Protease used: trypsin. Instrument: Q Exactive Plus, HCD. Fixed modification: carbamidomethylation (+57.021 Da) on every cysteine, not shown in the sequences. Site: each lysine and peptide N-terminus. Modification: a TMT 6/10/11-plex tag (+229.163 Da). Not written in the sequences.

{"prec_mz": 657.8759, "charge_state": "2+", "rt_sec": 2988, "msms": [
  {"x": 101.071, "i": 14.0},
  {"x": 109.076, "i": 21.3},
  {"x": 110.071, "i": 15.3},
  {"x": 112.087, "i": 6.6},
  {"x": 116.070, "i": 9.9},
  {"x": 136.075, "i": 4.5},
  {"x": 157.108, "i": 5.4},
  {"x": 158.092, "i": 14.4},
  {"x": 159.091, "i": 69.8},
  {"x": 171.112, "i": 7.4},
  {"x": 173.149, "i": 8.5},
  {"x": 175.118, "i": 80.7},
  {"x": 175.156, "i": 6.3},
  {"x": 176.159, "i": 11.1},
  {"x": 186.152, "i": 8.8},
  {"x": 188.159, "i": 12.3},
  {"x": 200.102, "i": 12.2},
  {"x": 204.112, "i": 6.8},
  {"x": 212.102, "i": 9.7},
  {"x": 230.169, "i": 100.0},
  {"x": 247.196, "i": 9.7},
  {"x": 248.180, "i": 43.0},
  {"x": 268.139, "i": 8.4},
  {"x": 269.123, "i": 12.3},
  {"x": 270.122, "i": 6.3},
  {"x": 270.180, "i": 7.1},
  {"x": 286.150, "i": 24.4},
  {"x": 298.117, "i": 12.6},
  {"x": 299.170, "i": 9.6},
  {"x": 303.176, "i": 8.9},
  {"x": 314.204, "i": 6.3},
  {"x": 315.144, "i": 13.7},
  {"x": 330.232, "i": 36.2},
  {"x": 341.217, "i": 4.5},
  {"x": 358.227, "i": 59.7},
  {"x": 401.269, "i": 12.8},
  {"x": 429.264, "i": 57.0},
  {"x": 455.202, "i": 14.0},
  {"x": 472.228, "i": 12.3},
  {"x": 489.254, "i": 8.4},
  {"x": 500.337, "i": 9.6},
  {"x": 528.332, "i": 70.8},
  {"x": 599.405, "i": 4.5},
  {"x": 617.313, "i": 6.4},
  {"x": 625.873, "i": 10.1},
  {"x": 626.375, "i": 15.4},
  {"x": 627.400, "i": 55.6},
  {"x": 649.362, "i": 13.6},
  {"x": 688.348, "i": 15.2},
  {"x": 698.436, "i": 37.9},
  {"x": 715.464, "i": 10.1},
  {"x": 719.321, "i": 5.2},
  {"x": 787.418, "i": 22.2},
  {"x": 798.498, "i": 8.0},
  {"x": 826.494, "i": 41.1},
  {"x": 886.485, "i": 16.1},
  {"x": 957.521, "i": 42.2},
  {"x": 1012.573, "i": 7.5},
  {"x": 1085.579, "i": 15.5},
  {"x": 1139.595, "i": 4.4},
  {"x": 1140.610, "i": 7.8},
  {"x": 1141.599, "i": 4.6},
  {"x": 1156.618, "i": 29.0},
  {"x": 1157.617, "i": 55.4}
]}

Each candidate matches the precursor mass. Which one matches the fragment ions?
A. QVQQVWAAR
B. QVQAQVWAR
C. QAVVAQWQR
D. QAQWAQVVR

(C)
Totals of matched b and y ions: 3 for A, 3 for B, 15 for C and 5 for D.

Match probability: 0.99
Ion assignments:
m/z 175.118: y(1)
m/z 303.176: y(2)
m/z 489.254: y(3)
m/z 617.313: y(4)
m/z 688.348: y(5)
m/z 787.418: y(6)
m/z 886.485: y(7)
m/z 957.521: y(8)
m/z 358.227: b(1)
m/z 429.264: b(2)
m/z 528.332: b(3)
m/z 627.400: b(4)
m/z 698.436: b(5)
m/z 826.494: b(6)
m/z 1012.573: b(7)
m/z 157.108: y(1)-H2O
m/z 158.092: y(1)-NH3
m/z 286.150: y(2)-NH3
m/z 472.228: y(3)-NH3
m/z 330.232: a(1)
m/z 401.269: a(2)
m/z 500.337: a(3)
m/z 599.405: a(4)
m/z 798.498: a(6)
m/z 649.362: prec-NH3++
m/z 171.112: internal-AV
m/z 200.102: internal-AQ
m/z 270.180: internal-AVV
m/z 299.170: internal-VAQ
m/z 315.144: internal-QW
m/z 341.217: internal-AVVA
m/z 101.071: Q immonium
m/z 112.087: R-NH3 immonium
m/z 159.091: W immonium
m/z 230.169: intact tag